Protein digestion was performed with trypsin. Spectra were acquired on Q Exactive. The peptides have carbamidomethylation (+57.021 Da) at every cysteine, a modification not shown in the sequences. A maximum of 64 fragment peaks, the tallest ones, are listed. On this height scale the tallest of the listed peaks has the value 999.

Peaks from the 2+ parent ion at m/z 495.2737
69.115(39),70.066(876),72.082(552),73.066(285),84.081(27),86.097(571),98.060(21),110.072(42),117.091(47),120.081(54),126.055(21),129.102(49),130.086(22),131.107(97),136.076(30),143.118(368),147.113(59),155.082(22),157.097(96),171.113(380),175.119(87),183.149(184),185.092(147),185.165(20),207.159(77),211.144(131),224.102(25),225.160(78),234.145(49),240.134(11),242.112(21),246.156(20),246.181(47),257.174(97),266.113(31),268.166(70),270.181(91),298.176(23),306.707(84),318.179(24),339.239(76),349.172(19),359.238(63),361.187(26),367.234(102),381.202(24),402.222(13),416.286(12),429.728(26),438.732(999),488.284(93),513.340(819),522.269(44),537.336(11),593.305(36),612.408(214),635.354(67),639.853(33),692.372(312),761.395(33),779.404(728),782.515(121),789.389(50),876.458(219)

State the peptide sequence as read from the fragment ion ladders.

Precursor record: m/z 495.2737 | charge 2+ | neutral mass 988.533 Da.

The y ladder begins at 19.018 (water plus a proton) and is read from the C-terminus:
y1 175.119: +156.101 = R
y2 246.156: +71.037 = A
y3 359.238: +113.082 = L/I
y4 488.284: +129.046 = E
y5 635.354: +147.070 = F
y6 692.372: +57.018 = G
y7 779.404: +87.032 = S
y8 876.458: +97.054 = P
Mass difference, last y ion to MH+: 113.08 = L/I

Here is the b series, read from the N-terminus and starting from a proton (1.007):
b2 211.144: +210.137 = a gap (could be L/I + P, in either order)
b3 298.176: +87.032 = S

The matched sequence, LPSGFEIAR, has a theoretical mass of 988.534 Da. The ladders do not distinguish L from I.

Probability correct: 99%
Ions assigned: 438.732: y8++, 70.066: imm(P), 779.404: y7+, 86.097: imm(L/I), 692.372: y6+, 876.458: y8+, 183.149: a2+, 185.092: internal PS, 211.144: b2+, 157.097: internal PS-CO, 488.284: y4+, 270.181: a3+, 175.119: y1+, 635.354: y5+, 359.238: y3+, 120.081: imm(F), 761.395: y7-H2O+, 429.728: y8-H2O++, 224.102: internal PSG-H2O, 381.202: y7-H2O++, 318.179: y5++, 298.176: b3+, 242.112: internal PSG, 246.156: y2+